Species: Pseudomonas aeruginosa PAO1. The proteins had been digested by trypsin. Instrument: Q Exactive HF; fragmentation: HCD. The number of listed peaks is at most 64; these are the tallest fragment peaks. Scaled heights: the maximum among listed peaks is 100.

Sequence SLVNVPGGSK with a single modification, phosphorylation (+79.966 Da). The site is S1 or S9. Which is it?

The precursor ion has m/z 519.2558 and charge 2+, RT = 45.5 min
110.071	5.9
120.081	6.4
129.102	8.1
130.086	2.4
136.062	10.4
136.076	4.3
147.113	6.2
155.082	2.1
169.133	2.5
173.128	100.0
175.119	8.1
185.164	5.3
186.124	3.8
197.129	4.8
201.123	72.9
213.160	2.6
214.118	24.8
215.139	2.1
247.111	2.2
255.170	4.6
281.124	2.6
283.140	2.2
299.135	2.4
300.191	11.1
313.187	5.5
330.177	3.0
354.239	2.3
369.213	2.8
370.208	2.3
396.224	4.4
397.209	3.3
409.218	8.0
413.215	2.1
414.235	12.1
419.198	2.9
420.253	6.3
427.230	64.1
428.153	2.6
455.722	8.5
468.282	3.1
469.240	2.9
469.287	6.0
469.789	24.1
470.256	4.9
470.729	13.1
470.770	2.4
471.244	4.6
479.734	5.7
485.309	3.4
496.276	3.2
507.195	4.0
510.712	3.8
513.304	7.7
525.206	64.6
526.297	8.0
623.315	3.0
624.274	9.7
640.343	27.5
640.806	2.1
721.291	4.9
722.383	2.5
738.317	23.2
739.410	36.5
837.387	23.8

The residue carrying it is S9: SLVNVPGGS[Phospho]K. Agreement with b2 at 201.123, y5 at 525.206 and y8 at 837.387 is found for S9 but not for S1.

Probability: 0.99
Peak identities:
129.102 y1-H2O
130.086 y1-NH3
147.113 y1
155.082 int. PG
169.133 int. VP-CO
173.128 a2
185.164 int. LV-CO
197.129 int. VP
201.123 b2
213.160 int. LV
214.118 y5-H3PO4++
300.191 b3
313.187 int. VNV
330.177 y4-H3PO4
370.208 y8-H3PO4++
396.224 b4-H2O
397.209 b4-NH3
414.235 b4
419.198 y8++
427.230 y5-H3PO4
428.153 y4
485.309 a5
496.276 b5-NH3
507.195 y5-H2O
513.304 b5
525.206 y5
526.297 y6-H3PO4
624.274 y6
640.343 y7-H3PO4
721.291 y7-NH3
738.317 y7
739.410 y8-H3PO4
837.387 y8